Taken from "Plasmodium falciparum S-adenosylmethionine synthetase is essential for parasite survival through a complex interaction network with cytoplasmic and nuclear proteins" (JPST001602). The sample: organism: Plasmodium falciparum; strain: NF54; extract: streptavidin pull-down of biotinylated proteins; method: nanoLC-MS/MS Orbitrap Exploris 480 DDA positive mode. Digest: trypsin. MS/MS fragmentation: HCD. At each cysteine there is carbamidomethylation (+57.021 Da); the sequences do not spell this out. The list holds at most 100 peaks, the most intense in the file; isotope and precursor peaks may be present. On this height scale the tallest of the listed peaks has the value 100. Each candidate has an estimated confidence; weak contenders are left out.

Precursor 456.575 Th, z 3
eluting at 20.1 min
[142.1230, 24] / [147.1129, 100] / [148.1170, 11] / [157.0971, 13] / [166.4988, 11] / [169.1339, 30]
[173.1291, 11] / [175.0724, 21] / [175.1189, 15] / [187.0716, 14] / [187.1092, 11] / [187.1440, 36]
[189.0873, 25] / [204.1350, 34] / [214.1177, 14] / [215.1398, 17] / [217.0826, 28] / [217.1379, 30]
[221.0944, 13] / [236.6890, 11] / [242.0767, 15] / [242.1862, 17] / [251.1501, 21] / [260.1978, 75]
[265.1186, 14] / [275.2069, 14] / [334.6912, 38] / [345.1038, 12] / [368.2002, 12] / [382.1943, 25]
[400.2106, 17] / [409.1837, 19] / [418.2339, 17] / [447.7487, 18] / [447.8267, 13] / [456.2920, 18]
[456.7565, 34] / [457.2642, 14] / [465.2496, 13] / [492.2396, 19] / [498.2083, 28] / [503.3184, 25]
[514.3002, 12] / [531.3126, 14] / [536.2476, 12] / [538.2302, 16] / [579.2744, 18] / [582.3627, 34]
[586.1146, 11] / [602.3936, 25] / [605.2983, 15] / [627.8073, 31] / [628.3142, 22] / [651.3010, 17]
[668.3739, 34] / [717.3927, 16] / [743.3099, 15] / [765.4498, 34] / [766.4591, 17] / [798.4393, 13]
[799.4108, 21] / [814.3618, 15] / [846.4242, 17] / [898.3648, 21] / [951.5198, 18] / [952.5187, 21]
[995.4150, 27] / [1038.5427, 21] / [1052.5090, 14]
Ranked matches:
1. ITDSGEYVDLKK, probability 0.99
PTMs: none
Formula: C60H98N14O22
Calculated monoisotopic mass: 1366.6980 Da
Share of listed intensity explained: 28%
Bond coverage: 10 of 11
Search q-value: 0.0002
Observed mass: 1366.703 Da
Fragment ions: y1 (147.1129) | a2 (187.1440) | y6 (765.4498) | y11++ (627.8073) | y4 (503.3184) | y5 (602.3936) | y11++ iso1 (628.3142) | y9 (1038.5427) | y8 iso1 (952.5187) | y7++ (447.7487) | y8 (951.5198) | b2 (215.1398) | y6 iso1 (766.4591) | y2 (275.2069) | y1 iso1 (148.1170)